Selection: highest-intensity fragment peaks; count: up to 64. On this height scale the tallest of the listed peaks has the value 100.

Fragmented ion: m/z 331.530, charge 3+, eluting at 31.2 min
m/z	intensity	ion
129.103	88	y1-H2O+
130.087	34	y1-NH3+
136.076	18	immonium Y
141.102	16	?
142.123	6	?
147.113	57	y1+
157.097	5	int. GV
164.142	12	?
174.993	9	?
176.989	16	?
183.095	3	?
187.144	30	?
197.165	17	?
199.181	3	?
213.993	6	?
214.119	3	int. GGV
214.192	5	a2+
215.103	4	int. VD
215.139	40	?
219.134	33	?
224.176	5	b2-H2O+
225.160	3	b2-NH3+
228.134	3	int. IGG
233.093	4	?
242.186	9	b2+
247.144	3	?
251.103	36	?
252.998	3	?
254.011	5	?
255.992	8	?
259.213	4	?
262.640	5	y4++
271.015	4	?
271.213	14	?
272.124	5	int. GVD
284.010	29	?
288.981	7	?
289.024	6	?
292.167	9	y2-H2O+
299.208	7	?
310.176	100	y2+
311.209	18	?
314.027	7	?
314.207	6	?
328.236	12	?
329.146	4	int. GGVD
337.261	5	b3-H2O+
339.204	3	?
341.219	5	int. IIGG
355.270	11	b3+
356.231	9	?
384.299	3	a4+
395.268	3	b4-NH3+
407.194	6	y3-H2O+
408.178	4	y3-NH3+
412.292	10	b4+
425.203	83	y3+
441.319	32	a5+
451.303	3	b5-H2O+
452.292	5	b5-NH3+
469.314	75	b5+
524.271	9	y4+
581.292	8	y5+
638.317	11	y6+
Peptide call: KIIGGVDYK, high, 99%
Mods: none
Bond coverage: 7 of 8
Source protein: Mediator of RNA polymerase II transcription subunit 23 (MED23, Q9ULK4)
Protein's organism: Homo sapiens
Precursor neutral mass: 991.568 Da
Residues whose order the peaks leave open: K1-I2

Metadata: Species of origin: Homo sapiens. The peptides result from digestion with trypsin. Frag. method: HCD.